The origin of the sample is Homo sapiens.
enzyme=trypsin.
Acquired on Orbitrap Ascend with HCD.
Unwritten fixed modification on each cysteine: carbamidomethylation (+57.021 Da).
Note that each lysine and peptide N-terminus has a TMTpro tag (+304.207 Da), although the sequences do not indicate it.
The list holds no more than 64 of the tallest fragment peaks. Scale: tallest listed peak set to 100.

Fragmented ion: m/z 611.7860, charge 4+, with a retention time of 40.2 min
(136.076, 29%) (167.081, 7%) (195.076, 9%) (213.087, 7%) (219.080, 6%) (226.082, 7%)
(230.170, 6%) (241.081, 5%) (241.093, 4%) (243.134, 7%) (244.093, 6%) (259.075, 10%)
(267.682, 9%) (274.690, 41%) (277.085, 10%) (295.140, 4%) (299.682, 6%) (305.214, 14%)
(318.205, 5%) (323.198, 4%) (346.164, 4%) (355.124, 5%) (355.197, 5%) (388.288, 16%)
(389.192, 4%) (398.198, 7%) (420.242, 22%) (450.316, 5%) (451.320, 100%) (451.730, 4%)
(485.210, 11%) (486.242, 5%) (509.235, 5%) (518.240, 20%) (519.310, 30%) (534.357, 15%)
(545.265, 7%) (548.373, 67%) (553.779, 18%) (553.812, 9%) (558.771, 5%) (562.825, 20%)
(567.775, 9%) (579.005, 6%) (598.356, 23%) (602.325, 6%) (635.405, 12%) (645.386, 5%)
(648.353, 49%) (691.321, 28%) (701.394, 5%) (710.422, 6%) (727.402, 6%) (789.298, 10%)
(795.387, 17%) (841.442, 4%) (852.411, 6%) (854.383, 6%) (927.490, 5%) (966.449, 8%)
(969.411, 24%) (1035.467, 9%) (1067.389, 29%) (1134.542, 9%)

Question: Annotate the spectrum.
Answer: 267.682 -> y2-CH4SO++, 299.682 -> y2++, 305.214 -> cleaved tag, 355.197 -> y3-H2O++, 420.242 -> b1+, 451.320 -> y1+, 519.310 -> b2+, 534.357 -> y2-CH4SO+, 598.356 -> y2+, 648.353 -> b3+, 727.402 -> y3+, 795.387 -> b4+, 841.442 -> y4+, 852.411 -> b5+, 966.449 -> b6+, 1035.467 -> b7-H3PO4+, 1134.542 -> b8-H3PO4+

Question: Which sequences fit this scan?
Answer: DVEM[+15.9949]GNS[+79.9663]VIEENEM[+15.9949]K - 99%

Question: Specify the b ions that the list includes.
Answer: b1, b2, b3, b4, b5 and b6.

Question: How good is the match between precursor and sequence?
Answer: From the calculated m/z, 611.7859, an error of +0.2 ppm follows.

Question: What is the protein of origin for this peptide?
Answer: Excitatory amino acid transporter 1 (SLC1A3, P43003), residues 506 to 520.

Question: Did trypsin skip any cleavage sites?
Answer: Missed cleavages: none.